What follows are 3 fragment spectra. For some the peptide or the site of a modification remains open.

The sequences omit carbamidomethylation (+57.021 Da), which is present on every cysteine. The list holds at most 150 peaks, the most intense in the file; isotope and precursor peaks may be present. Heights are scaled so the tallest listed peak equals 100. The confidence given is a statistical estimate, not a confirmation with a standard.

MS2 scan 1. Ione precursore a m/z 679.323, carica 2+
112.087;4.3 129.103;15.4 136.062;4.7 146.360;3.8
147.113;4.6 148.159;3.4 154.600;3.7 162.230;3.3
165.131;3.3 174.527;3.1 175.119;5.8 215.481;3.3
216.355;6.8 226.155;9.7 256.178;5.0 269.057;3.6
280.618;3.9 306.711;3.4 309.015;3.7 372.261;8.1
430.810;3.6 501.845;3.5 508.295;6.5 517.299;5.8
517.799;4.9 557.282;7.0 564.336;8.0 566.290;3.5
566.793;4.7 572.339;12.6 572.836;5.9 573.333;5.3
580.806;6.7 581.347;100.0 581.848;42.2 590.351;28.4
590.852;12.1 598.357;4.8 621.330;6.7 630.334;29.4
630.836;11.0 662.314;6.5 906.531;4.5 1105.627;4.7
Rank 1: no reliable match
Observed mass: 1356.631 Da

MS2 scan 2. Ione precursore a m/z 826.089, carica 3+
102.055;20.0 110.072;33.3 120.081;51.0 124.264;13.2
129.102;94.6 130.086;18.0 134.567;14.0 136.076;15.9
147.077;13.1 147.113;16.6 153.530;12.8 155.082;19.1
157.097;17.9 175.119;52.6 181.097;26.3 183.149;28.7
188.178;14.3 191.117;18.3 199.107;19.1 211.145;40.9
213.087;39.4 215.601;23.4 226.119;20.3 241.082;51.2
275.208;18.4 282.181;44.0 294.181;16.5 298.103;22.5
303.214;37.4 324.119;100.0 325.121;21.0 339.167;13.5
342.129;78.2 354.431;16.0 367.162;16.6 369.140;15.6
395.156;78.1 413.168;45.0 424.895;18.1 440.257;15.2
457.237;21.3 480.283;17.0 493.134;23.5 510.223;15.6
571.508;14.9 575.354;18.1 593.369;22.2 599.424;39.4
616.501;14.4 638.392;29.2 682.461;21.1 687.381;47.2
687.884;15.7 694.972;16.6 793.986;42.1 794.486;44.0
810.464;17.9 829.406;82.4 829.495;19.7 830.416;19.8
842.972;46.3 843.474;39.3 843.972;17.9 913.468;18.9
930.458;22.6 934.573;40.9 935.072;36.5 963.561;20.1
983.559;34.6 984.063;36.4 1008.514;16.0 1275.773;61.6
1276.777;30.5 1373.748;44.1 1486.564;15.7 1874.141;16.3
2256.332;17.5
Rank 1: [Acetyl]-S[Phospho]ETAPLAPTIPAPAEKT[Phospho]PVKKK
Confidence: more likely than not
Other possibilities: [Acetyl]-SET[Phospho]APLAPTIPAPAEKT[Phospho]PVKKK - less likely
Too few site-determining ions to place the modification firmly.
From protein: Histone H1.3 (H1-3, P16402)
Protein positions: 2-23
Observed mass: 2475.245 Da
Peak annotations, assuming the first: y1 = 147.113, y2 = 275.208, y5 = 599.424, y12 = 1373.748, y12^2+ = 687.381, y15^2+ = 842.972, y18^2+ = 983.559, y1-H2O = 129.102, y1-NH3 = 130.086, y6-H3PO4 = 682.461, y12-H3PO4 = 1275.773, y12-H3PO4^2+ = 638.392, y15-H3PO4^2+ = 793.986, y16-H3PO4^2+ = 829.495, y18-H3PO4^2+ = 934.573, b2-H3PO4 = 241.082, b3-H3PO4 = 342.129, b4-H3PO4 = 413.168, b4-H2O = 493.134, b5-H3PO4 = 510.223, internal APL = 282.181, internal PLAPT = 480.283, internal PLAPTI = 593.369, Imm-E = 102.055, y12^2+ isotope = 687.884, y15-H3PO4^2+ isotope = 794.486, y15^2+ isotope = 843.474, y15^2+ 2nd isotope = 843.972, y18-H3PO4^2+ isotope = 935.072, y18^2+ isotope = 984.063, y12-H3PO4 isotope = 1276.777

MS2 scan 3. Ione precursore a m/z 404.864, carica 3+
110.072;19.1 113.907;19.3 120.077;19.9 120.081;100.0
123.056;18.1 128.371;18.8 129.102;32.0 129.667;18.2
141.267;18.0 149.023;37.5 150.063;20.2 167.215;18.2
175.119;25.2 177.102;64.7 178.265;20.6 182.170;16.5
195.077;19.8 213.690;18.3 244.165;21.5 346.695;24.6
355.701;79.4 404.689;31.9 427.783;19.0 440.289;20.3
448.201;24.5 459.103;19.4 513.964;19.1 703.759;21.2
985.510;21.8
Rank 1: unidentified
Observed mass: 1211.570 Da

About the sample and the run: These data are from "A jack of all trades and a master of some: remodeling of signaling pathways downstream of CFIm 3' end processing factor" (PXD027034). Taxon: Homo sapiens. Mass spectrometer used: Q Exactive HF.